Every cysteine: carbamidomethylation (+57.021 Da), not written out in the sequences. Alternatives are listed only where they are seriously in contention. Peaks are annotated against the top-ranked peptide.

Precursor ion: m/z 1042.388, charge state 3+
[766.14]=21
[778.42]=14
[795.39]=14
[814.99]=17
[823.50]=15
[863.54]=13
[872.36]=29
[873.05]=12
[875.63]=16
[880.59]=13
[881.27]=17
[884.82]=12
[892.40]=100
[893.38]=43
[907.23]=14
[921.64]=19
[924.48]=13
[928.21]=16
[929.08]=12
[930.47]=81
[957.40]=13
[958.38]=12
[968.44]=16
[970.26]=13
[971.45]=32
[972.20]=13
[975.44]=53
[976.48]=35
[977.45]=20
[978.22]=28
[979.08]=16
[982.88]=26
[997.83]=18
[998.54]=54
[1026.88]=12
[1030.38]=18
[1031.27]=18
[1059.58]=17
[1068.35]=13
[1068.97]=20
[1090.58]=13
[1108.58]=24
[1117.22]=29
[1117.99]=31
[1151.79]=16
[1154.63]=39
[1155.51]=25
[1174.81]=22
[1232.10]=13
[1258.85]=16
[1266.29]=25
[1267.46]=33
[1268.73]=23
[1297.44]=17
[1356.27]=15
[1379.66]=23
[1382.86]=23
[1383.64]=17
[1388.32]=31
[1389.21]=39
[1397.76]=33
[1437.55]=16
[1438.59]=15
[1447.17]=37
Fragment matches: 892.40 y8+; 930.47 y16++; 893.38 y8+ isotope; 1154.63 y10+; 1389.21 b23++; 1267.46 y11+; 1397.76 b24-H3PO4++; 872.36 b14++; 1117.22 b19-H3PO4++ or b18++; 1155.51 y10+ isotope; 1266.29 b10+; 1174.81 y20++; 814.99 b13++; 823.50 b14-H3PO4++; 795.39 y7+; 907.23 b7+; 1232.10 y21++; 1068.35 b18-H3PO4++
Rank 1: DHNS[+79.9663]EDEDEDKYADDIDM[+15.9949]PGQNFDSK, 0.99
PTMs: phosphorylation on S4 and oxidation on M18 | From protein: Pre-mRNA-splicing factor SLU7 (Slu7, Q8BHJ9) | Location: 232-257 | Protein's organism: Mus musculus | Observed mass: 3124.142 Da | Residues the ladder does not order: D1-E5, D8-D10, K11-A13, D17-M18, G20-F23, D24-K26

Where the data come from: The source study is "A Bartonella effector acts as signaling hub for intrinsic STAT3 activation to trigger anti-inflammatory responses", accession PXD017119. Origin (species): Mus musculus. Experimental condition: strain: JAWS II; extract: TiO2 phosphopeptide enrichment. Tandem mass spectra were obtained on LTQ Orbitrap Elite. MS2 resolution: low (0.5 m/z tolerance).